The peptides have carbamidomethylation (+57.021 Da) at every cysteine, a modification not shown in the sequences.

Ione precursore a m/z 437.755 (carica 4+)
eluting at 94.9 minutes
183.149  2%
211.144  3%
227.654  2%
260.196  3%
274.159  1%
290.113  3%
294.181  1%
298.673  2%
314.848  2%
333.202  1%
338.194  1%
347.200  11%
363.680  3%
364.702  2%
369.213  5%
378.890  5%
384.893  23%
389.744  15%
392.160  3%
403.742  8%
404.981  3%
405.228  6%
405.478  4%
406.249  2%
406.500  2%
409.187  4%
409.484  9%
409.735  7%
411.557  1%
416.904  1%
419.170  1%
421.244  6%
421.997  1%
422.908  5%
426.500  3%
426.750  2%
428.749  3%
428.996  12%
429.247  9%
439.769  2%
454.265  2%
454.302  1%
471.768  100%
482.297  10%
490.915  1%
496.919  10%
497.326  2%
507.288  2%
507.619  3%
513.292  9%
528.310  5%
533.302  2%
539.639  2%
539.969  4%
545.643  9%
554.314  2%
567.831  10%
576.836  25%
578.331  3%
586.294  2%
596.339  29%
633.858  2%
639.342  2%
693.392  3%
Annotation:
364.702 y5^2
421.244 y6^2 +L
471.768 y7^2 +T
314.848 y7^3
528.310 y8^2 +L
576.836 y9^2 +P
384.893 y9^3
633.858 y10^2 +N
422.908 y10^3
513.292 y13^3 +TGI
545.643 y14^3 +P
409.484 y14^4
211.144 b2 +LP
369.213 b4 +TG
482.297 b5 +I
596.339 b6 +N
693.392 b7 +P
439.769 y7-CH4SO^2
567.831 y9-H2O^2
294.181 b3-H2O
578.331 b6-H2O
183.149 a2
454.302 a5
409.735 y14^4 M+1
Peptide matches:
1) LPTGINPLTLHIM(ox)RR, 99%
PTMs: oxidation on M13
Formula: C77H134N24O20S
Monoisotopic mass: 1746.9927 Da
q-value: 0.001
Species: Mus musculus
Order not shown by the fragments: T3-G4, H11-R15

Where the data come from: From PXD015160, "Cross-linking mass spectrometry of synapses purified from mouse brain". The origin of the sample is Mus musculus. The sample: material: hippocampal synaptosomes; treatment: DSSO cross-linking. Digest: trypsin. These are CID spectra acquired on LTQ Orbitrap.